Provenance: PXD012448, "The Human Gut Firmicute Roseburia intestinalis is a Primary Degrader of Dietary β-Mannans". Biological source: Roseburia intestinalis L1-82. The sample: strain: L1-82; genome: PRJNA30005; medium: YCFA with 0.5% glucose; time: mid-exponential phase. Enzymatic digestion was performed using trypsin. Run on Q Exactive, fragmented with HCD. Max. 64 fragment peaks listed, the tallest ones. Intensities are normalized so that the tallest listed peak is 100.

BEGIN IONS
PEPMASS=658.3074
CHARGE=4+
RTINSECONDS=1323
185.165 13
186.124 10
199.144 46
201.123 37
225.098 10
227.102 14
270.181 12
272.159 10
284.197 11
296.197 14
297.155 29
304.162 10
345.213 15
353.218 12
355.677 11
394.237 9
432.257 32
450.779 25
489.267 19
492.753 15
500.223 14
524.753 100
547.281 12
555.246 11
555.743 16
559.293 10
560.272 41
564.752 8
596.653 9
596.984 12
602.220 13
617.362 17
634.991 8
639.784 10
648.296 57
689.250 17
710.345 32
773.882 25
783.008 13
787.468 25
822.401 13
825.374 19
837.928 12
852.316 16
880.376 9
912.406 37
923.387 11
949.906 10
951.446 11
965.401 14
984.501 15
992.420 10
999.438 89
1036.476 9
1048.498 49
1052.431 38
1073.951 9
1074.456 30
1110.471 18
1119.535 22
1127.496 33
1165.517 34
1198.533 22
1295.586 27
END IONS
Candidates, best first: {"AVISIYSHN(+0.98)GYEPAQSSDYDKER": "95%"}
Mods: deamidation on N9 | Chemical formula: C114H168N30O42 | Theoretical neutral mass: 2629.1932 Da | Precursor mass error: +2.8 ppm | Backbone bonds with an ion: 14 of 22 | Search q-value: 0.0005 | Precursor neutral mass: 2629.200 Da
Identified fragments:
y8	999.438
y11(2+)	648.296
internal IS	201.123
y7	912.406
y9	1127.496
y5	710.345
y3	432.257
internal PAQ	297.155
y11	1295.586
y10	1198.533
y6	825.374
y9-17	1110.471
y9-17(2+)	555.743
internal EP	227.102
y8(2+)	500.223
y20(3+)	783.008
y4	547.281
b4-18	353.218
y5(2+)	355.677
y9-18(2+)	555.246
b3	284.197
y2	304.162
y11-17(2+)	639.784
y17(2+)	992.420
internal SH	225.098
y18(2+)	1073.951
y15(2+)	880.376